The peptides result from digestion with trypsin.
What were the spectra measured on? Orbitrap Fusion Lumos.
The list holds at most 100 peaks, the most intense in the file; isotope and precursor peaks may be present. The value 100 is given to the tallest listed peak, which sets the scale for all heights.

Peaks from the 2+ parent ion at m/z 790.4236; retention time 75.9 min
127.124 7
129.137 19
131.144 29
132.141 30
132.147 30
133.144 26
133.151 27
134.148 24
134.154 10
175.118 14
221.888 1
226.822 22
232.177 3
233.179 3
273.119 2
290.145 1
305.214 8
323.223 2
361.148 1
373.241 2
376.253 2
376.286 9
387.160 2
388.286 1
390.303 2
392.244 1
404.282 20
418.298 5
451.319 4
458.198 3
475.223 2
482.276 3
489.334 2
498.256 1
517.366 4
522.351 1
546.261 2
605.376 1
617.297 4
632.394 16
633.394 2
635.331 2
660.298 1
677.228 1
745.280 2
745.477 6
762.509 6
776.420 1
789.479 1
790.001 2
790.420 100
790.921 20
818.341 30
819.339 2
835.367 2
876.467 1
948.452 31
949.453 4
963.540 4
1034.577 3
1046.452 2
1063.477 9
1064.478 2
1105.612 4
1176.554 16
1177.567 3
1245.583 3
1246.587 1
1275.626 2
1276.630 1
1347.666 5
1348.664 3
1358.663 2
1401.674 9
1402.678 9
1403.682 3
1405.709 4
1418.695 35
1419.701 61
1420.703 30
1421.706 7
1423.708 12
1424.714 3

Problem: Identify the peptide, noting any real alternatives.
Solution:
1. (tmtpro)-VIDIW(diox)AAANDR (prob. 0.90)

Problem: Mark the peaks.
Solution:
175.12 y1
290.15 y2
475.22 y4
546.26 y5
617.30 y6
835.37 y7
948.45 y8
1063.48 y9
1176.55 y10
404.28 b1
517.37 b2
632.39 b3
745.48 b4
963.54 b5
1034.58 b6
1105.61 b7
1405.71 b10
273.12 y2-NH3
387.16 y3-NH3
458.20 y4-NH3
818.34 y7-NH3
1046.45 y9-NH3
376.29 a1
790.42 p++
361.15 internal W(diox)AA
305.21 tag ion
127.12 tag reporter
129.14 tag reporter
131.14 tag reporter
132.14 tag reporter
132.15 tag reporter
133.14 tag reporter
133.15 tag reporter
134.15 tag reporter
134.15 tag reporter
633.39 b3 iso1
790.92 p++ iso1
819.34 y7-NH3 iso1
949.45 y8 iso1
1064.48 y9 iso1
1177.57 y10 iso1

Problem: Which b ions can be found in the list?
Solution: b1, b2, b3, b4, b5, b6, b7 and b10.

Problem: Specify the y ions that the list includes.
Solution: y1, y2, y4, y5, y6, y7, y8, y9 and y10.